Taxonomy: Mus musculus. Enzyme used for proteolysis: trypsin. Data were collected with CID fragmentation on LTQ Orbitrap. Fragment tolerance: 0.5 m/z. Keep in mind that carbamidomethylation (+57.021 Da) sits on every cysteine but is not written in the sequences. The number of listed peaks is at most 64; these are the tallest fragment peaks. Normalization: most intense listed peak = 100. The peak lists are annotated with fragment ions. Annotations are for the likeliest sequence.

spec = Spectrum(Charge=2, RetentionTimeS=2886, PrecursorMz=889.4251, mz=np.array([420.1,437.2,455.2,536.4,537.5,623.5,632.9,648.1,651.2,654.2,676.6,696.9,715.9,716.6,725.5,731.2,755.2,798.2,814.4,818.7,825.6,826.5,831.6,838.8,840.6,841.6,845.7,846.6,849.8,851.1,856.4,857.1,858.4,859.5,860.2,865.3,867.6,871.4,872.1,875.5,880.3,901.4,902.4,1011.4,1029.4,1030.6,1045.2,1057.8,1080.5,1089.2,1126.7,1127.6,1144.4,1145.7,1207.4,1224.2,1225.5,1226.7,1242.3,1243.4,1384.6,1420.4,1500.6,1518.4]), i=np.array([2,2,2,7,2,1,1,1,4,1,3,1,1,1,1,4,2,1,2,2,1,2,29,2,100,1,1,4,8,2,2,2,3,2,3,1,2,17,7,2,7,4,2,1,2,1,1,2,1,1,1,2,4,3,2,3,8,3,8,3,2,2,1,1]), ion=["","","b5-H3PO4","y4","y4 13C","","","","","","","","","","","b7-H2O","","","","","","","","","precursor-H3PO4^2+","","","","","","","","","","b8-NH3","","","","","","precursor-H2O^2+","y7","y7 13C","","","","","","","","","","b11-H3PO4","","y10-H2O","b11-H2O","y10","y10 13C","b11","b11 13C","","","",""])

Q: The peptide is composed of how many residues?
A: Residue count: 15.

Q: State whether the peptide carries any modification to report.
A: Yes, acetylation on the N-terminus and phosphorylation on S5.

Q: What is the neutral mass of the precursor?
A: 1776.836 Da, from (m/z − 1.00728) × 2.

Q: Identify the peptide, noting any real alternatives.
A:
1. (+42.01)-GTQGS(+79.97)PVKSYDYLLK, probability 99%

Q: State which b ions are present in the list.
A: b11.

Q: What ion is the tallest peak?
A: The ion observed at m/z 840.6 is precursor-H3PO4^2+. It represents the whole peptide after loss of phosphoric acid.